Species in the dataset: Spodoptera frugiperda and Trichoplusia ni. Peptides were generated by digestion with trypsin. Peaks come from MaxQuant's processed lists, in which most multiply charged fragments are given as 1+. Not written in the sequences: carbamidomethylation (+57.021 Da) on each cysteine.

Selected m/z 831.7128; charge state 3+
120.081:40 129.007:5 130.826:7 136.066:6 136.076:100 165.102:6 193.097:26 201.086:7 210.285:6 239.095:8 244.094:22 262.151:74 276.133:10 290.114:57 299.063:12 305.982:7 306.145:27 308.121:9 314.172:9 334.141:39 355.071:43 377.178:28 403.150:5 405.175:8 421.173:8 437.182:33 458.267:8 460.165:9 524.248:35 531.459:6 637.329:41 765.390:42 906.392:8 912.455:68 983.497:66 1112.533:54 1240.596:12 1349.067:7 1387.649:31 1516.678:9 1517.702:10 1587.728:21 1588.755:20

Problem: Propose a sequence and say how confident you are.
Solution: [Acetyl]-AGYSEDQLAEFQEAFQLFDSR
How sure: 99%

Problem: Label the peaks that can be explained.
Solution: y2 +SR 262.151 | y3 +D 377.178 | y4 +F 524.248 | y5 +L 637.329 | y6 +Q 765.390 | y7 +F 912.455 | y8 +A 983.497 | y9 +E 1112.533 | y10 +Q 1240.596 | y11 +F 1387.649 | y13 +AE 1587.728 | b3 +[Acetyl]-AGY 334.141 | b4 +S 421.173 | b8 906.392 | a3 306.145 | AE internal 201.086 | DQ internal 244.094 | FQ internal 276.133 | LAE internal 314.172 | EFQ internal 405.175 | SEDQ internal 460.165 | imm(F) 120.081 | imm(Y) 136.076

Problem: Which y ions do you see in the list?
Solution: y2, y3, y4, y5, y6, y7, y8, y9, y10, y11 and y13.